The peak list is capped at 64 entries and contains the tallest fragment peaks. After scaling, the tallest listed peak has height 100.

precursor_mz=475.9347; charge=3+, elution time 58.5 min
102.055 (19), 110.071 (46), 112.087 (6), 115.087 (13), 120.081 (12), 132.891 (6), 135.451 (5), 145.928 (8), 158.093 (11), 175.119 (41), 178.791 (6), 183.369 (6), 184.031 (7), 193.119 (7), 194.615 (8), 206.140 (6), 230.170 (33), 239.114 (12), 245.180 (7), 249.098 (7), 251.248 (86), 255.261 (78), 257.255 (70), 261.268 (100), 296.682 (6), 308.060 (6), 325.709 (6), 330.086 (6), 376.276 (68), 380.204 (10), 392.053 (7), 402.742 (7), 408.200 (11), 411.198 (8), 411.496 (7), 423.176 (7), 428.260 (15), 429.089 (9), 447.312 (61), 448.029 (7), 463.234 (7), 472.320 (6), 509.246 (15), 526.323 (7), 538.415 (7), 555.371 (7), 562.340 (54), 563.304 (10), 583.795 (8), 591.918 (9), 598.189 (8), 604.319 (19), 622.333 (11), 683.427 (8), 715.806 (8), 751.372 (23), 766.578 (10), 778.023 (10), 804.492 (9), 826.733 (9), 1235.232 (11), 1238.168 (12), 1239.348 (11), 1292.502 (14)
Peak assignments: {"y1": 376.276, "y2": 447.312, "y3": 562.340, "immonium H": 110.071, "whole tag": 230.170, "b7": 751.372, "immonium E": 102.055, "b6-H2O": 604.319, "b5": 509.246, "a2": 115.087, "b4": 408.200, "b6": 622.333, "a4": 380.204, "y5 2+": 402.742}
Best hit: AAQHTLEIDAK[TMT6plex]
Estimated probability: 99%
Close rivals: none
Molecular formula: C59[13C]4H105N16[15N]O20
Calculated mass: 1424.7826 Da
Mass error: -0.3 ppm
Cleavages seen: 7 of 10
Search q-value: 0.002
Protein: Tektin (MGAL_10B037938, A0A8B6HQ37)
Position in protein: 243-253
Organism: Mytilus galloprovincialis
Residues the ladder does not order: A1-H4

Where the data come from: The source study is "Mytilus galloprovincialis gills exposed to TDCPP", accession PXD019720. In terms of species, the sample is from Mytilus galloprovincialis. Conditions of this sample: run type: fraction series; material: gills; mixed conditions: control, solvent control (acetone) and TDCPP 10 µg/L at 7 and 28 days; extract: high pH reversed-phase peptide fraction; fraction: fraction 1. Proteins were digested with trypsin. For these measurements the instrument was LTQ Orbitrap Elite.